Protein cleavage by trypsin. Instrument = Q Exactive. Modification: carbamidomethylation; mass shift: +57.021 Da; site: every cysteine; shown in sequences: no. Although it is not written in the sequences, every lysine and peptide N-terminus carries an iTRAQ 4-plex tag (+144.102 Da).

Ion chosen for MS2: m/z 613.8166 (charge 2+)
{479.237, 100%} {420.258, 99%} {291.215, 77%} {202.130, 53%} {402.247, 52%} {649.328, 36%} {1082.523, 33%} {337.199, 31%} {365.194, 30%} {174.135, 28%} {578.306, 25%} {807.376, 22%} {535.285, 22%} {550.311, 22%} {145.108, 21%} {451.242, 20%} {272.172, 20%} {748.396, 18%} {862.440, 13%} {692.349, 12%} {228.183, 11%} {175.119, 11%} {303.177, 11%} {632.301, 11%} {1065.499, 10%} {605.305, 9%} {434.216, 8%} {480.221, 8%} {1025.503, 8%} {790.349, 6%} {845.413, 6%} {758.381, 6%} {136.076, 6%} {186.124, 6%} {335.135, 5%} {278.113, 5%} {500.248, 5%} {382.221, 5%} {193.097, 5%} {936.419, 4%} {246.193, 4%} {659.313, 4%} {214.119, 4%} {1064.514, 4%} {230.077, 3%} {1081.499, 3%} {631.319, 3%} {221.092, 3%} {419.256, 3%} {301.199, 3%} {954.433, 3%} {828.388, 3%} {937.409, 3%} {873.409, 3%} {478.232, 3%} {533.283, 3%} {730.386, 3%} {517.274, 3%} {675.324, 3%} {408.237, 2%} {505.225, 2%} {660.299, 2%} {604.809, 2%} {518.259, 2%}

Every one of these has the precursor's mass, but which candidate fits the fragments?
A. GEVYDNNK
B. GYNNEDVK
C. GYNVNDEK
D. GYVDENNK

C, peptide GYNVNDEK. Per candidate, the matched b and y ions number 4 for A, 8 for B, 14 for C and 6 for D.

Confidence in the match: confident, 99%
Annotated peaks:
- y1, 291.215
- y2, 420.258
- y3, 535.285
- y4, 649.328
- y5, 748.396
- y6, 862.440
- y7, 1025.503
- b1, 202.130
- b2, 365.194
- b3, 479.237
- b4, 578.306
- b5, 692.349
- b6, 807.376
- b7, 936.419
- y2-H2O, 402.247
- y3-H2O, 517.274
- y3-NH3, 518.259
- y4-H2O, 631.319
- y4-NH3, 632.301
- y5-H2O, 730.386
- y6-NH3, 845.413
- b5-NH3, 675.324
- b6-NH3, 790.349
- a1, 174.135
- a2, 337.199
- a3, 451.242
- a4, 550.311
- precursor-H2O(2+), 604.809
- precursor-NH3(2+), 605.305
- int. NV-CO, 186.124
- int. NV, 214.119
- int. ND, 230.077
- int. YN, 278.113
- imm Y, 136.076
- intact tag, 145.108